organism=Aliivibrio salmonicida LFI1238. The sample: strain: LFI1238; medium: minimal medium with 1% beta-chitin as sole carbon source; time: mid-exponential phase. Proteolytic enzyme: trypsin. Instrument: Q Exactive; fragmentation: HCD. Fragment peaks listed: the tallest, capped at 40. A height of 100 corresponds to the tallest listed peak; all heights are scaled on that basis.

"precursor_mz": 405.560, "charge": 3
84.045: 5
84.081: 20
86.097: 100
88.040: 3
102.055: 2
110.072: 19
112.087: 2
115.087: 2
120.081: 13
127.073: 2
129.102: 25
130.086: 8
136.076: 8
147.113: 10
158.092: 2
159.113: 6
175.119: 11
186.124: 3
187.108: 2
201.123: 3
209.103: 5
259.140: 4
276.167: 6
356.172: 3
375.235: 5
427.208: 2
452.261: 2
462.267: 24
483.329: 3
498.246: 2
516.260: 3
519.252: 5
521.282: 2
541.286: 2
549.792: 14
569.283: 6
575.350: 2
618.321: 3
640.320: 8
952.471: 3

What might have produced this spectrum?
- FAHAAAAISVTR (99%)

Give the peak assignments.
y1 +R 175.119
y2 +T 276.167
y3 +V 375.235
y4 +S 462.267
y5 +I 575.350
b3 +FAH 356.172
b4 +A 427.208
b5 +A 498.246
b6 +A 569.283
b7 +A 640.320
y1-NH3 158.092
y2-NH3 259.140
a6 541.286
internal SV-CO 159.113
internal SV 187.108
internal IS 201.123
internal AH 209.103
Imm-L/I 86.097
Imm-H 110.072
Imm-R-NH3 112.087
Imm-F 120.081

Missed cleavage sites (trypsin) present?
Missed cleavages: none.